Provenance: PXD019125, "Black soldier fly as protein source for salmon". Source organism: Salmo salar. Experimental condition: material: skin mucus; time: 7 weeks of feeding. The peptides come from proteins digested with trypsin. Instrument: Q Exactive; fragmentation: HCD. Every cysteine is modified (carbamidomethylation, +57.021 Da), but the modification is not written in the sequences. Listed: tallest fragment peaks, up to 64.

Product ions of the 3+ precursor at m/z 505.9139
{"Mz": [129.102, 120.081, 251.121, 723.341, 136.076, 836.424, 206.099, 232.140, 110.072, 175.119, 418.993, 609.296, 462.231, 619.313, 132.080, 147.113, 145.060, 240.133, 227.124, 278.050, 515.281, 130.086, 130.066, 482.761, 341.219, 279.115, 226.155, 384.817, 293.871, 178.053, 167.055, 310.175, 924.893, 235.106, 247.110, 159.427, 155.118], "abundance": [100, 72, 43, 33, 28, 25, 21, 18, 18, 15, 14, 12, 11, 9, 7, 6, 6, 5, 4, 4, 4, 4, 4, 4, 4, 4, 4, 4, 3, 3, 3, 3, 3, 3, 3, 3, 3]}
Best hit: MFSGEKINFTEGR (0.99)
Modified residues: none
Elemental formula: C66H102N18O21S
Theoretical neutral mass: 1514.7188 Da
Intensity explained: 50%
Cleavages seen: 8 of 12
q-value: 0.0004
Protein match: Glucose-6-phosphate isomerase (G6PI, C0H9M4)
Protein positions: 83-95
Organism: Salmo salar
Measured neutral mass: 1514.720 Da
What each peak is:
- immonium F, 120.081
- int(SG), 145.060
- y1, 175.119
- y2, 232.140
- int(FS), 235.106
- a2, 251.121
- b2, 279.115
- y4, 462.231
- y8^2, 482.761
- y5, 609.296
- y11^2, 619.313
- y6, 723.341
- y7, 836.424